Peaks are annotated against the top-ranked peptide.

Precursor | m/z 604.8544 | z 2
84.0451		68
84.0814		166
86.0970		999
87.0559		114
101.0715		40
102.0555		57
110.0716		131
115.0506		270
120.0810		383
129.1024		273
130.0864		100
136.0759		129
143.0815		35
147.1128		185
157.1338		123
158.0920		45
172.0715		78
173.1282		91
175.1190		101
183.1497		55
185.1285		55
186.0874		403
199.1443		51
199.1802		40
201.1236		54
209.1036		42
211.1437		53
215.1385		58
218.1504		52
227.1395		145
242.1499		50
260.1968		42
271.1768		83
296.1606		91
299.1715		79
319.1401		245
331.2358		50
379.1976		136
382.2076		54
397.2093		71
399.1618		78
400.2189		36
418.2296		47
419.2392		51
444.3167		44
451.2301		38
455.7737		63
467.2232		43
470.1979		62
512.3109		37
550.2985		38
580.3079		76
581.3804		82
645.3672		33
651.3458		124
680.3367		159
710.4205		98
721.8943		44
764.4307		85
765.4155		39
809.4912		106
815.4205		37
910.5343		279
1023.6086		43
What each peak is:
147.1128 → y1+ +K
260.1968 → y2+ +I
331.2358 → y3+ +A
444.3167 → y4+ +L
581.3804 → y5+ +H
710.4205 → y6+ +E
809.4912 → y7+ +V
910.5343 → y8+ +T
455.7737 → y8++
1023.6086 → y9+ +I
512.3109 → y9++
115.0506 → b1+ +[Carbamyl]-A
186.0874 → b2+ +A
299.1715 → b3+ +I
400.2189 → b4+ +T
129.1024 → y1-H2O+
130.0864 → y1-NH3+
382.2076 → b4-H2O+
87.0559 → a1+
158.0920 → a2+
271.1768 → a3+
157.1338 → internal AI-CO
173.1282 → internal TV-CO
185.1285 → internal AI
201.1236 → internal TV
215.1385 → internal IT
451.2301 → internal EHLA
467.2232 → internal TVEH
84.0451 → immonium E-H2O
84.0814 → immonium K-NH3
86.0970 → immonium L/I
102.0555 → immonium E
110.0716 → immonium H
Candidate: [Carbamyl]-AAITVEHLAIK
Probability: 0.80
Next best: none

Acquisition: Biological source: Mus musculus. The sample: strain: RAW264.7; material: macrophage cell line whole-cell lysate; time: 20 minutes; extract: anti-Gpr54 immunoprecipitation, on-bead tryptic digest. Protein cleavage by trypsin. MS instrument: Q Exactive | fragmentation: HCD.